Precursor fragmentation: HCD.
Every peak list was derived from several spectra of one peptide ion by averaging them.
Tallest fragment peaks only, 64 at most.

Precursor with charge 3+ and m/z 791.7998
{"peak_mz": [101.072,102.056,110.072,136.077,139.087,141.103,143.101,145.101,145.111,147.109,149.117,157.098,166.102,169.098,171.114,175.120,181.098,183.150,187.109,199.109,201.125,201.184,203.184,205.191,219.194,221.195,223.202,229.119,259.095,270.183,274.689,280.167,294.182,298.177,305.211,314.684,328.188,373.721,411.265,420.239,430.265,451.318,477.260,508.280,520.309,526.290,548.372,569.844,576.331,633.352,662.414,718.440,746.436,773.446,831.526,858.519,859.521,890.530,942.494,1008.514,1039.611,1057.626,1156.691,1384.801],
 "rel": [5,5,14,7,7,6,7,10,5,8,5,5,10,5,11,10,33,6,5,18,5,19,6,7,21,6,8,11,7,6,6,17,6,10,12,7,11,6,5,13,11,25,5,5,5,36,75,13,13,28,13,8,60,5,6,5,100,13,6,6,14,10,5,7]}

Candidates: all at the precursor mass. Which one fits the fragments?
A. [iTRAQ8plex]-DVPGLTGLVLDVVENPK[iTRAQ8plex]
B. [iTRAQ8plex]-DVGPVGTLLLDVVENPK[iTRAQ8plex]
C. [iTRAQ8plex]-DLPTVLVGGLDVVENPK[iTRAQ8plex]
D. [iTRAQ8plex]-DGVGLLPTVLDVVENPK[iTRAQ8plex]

Choice D, [iTRAQ8plex]-DGVGLLPTVLDVVENPK[iTRAQ8plex].

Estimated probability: 0.99
Marked peaks:
m/z 859.521: b6
m/z 548.372: y2
m/z 746.436: b5
m/z 526.290: internal PTVLD
m/z 181.098: internal PT-H2O
m/z 633.352: b4
m/z 451.318: y1
m/z 199.109: internal PT
m/z 280.167: internal PTV-H2O
m/z 1039.611: b8-H2O
m/z 576.331: b3
m/z 420.239: b1
m/z 662.414: y3
m/z 890.530: y5
m/z 305.211: whole tag
m/z 171.114: internal GL
m/z 229.119: internal LD
m/z 328.188: internal VLD
m/z 298.177: internal PTV
m/z 1057.626: b8
m/z 718.440: a5
m/z 1384.801: b11
m/z 274.689: y2^2
m/z 831.526: a6
m/z 270.183: internal VGL
m/z 477.260: b2
m/z 1156.691: b9
m/z 102.056: imm E
m/z 773.446: y4-H2O
m/z 201.125: internal TV
m/z 411.265: internal LPTV
m/z 157.098: internal GV